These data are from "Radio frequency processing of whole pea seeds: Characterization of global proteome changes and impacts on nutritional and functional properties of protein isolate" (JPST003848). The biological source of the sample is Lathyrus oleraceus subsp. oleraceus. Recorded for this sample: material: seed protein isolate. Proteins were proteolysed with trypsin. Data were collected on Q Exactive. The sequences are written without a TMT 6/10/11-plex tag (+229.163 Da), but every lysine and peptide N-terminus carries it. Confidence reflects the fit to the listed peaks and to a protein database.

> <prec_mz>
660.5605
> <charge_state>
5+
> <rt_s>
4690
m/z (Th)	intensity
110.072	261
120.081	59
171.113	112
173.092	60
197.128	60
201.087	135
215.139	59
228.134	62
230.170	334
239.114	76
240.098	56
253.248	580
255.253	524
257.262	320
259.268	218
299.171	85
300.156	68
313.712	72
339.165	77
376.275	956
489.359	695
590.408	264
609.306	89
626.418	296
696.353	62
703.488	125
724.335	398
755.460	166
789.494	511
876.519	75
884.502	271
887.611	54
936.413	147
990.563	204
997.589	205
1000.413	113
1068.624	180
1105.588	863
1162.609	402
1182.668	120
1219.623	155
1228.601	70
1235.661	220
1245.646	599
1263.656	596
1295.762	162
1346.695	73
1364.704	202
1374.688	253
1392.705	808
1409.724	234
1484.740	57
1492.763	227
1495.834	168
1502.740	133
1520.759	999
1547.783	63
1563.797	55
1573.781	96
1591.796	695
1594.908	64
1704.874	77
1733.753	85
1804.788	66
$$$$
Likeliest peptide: SKDSNDGTEQALVAELNALEEHLK
Certainty: near certain, 99%
Competing matches: none
Elemental formula: C133[13C]12H239N34[15N]3O49
Theoretical neutral mass: 3297.7661 Da
Observed mass: 3297.766 Da
Ion assignments: 1520.759 b10, 376.275 y1, 1105.588 b6, 1392.705 b9, 489.359 y2, 1591.796 b11, 1245.646 b8-H2O, 1263.656 b8, 789.494 b3, 1162.609 b7, 230.170 intact tag, 626.418 y3, 884.502 y5, 110.072 immonium H, 1374.688 b9-H2O, 1492.763 a10, 1235.661 a8, 997.589 y6, 990.563 b5, 1364.704 a9, 1068.624 y7, 1495.834 y11, 755.460 y4, 1295.762 y9, 201.087 int AE, 1502.740 b10-H2O, 1182.668 y8, 171.113 int VA, 1573.781 b11-H2O, 299.171 int LNA, 1704.874 b12, 876.519 b4, 313.712 y3++, 300.156 int VAE, 1594.908 y12, 228.134 int LN, 173.092 int AE-CO, 1563.797 a11
Likely co-fragmented peptide: YTDDM(+15.99)ELDDAVHTAILTLK (4+), giving 590.408 y3, 609.306 b3, 703.488 y4, 724.335 b4, 887.611 y6, 1000.413 b6